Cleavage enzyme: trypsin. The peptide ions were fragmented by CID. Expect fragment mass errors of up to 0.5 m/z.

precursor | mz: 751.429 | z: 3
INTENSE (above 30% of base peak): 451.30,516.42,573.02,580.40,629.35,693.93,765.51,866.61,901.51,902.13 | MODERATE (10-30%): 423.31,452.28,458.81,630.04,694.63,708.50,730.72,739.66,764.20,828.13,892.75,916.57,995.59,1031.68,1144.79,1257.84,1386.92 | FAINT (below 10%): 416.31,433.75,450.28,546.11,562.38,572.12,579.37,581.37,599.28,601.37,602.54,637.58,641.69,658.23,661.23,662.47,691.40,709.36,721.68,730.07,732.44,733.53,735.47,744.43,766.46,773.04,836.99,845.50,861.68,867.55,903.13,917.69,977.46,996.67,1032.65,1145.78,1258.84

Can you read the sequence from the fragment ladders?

Given a precursor m/z of 751.429 and a charge of 3+, the neutral mass equals 2251.265 Da.

y fragments, read from the C-terminus, starting with one water and one proton (19.018):
y1 451.30: +432.28 = K(+304.21)
y2 580.40: +129.10 = E
y3 708.50: +128.10 = Q
y4 765.51: +57.01 = G
y5 866.61: +101.10 = T
y6 995.59: +128.98 = E
Spacing between the final y ion and MH+: 1256.68 = a gap of unknown composition

b ladder (N-terminus first), start = proton (1.007):
b? 732.44: +731.43 = a gap of unknown composition
b? 845.50: +113.06 = L/I
b? 916.57: +71.07 = A
b? 1031.68: +115.11 = D
b? 1144.79: +113.11 = L/I
b? 1257.84: +113.05 = L/I
b? 1386.92: +129.08 = E

These singly charged ions give only part of the sequence: <731.43>LADLLETGQEK(tmtpro). I and L are not distinguished.

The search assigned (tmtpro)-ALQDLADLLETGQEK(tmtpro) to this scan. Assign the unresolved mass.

731.43: (tmtpro)-ALQD, 731.414 by calculation
Peptide mass: 2251.256 Da (calculated).

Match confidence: very strong
Fragment matches:
901.51: b(14)(2+)
629.35: b(9)(2+)
451.30: y(1)
573.02: b(8)(2+)
580.40: y(2)
765.51: y(4)
693.93: b(10)(2+)
516.42: b(7)(2+)
866.61: y(5)
708.50: y(3)
1144.79: b(8)
764.20: b(12)-18(2+)
1031.68: b(7)
1257.84: b(9)
423.31: b(5)(2+)
458.81: b(6)(2+)
995.59: y(6)
892.75: b(14)-18(2+)
1386.92: b(10)
452.28: y(1)+i
916.57: b(6)
828.13: b(13)-18(2+)
735.47: b(11)-18(2+)
766.46: y(4)+i
433.75: y(5)(2+)
1032.65: b(7)+i
845.50: b(5)
1258.84: b(9)+i
836.99: b(13)(2+)
732.44: b(4)
602.54: y(8)-18(2+)
562.38: y(2)-18
1145.78: b(8)+i
709.36: y(3)+i
581.37: y(2)+i
996.67: y(6)+i
867.55: y(5)+i
744.43: b(11)(2+)
691.40: y(3)-17
733.53: b(4)+i
773.04: b(12)(2+)
917.69: b(6)+i